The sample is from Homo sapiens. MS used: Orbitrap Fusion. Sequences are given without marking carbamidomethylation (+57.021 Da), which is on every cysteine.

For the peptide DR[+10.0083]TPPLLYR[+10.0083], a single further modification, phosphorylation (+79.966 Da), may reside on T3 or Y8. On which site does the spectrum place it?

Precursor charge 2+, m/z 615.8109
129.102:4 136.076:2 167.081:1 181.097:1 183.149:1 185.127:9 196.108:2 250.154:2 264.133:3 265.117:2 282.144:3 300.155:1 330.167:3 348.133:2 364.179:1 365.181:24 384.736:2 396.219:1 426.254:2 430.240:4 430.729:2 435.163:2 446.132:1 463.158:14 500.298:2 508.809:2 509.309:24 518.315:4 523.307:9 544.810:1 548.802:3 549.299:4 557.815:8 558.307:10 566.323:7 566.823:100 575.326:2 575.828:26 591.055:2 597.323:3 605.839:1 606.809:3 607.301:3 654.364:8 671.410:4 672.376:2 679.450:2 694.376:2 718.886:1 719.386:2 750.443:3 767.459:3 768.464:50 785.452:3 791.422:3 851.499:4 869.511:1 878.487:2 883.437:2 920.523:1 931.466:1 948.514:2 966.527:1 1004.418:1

Looking at b3 at 463.158, y5 at 671.410 and y6 at 768.464, the match is with T3, not with Y8. Position of the modification: T3. Written out: DR[+10.0083]T[+79.9663]PPLLYR[+10.0083].

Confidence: 99%
Fragment matches:
- Y immonium, 136.076
- y1, 185.127
- b2-H2O, 264.133
- b2-NH3, 265.117
- b2, 282.144
- int(R[+10.0083]T[+79.9663]), 348.133
- b3-H3PO4, 365.181
- y6++, 384.736
- y7-H3PO4++, 426.254
- a3, 435.163
- b3-NH3, 446.132
- b3, 463.158
- y8-H3PO4++, 509.309
- prec-H3PO4++, 566.823
- prec-H2O++, 606.809
- prec-NH3++, 607.301
- y5, 671.410
- b6-H3PO4, 672.376
- y6, 768.464
- b7-H3PO4, 785.452
- y7-H3PO4, 851.499
- b7, 883.437
- y7-H2O, 931.466
- b8-H3PO4, 948.514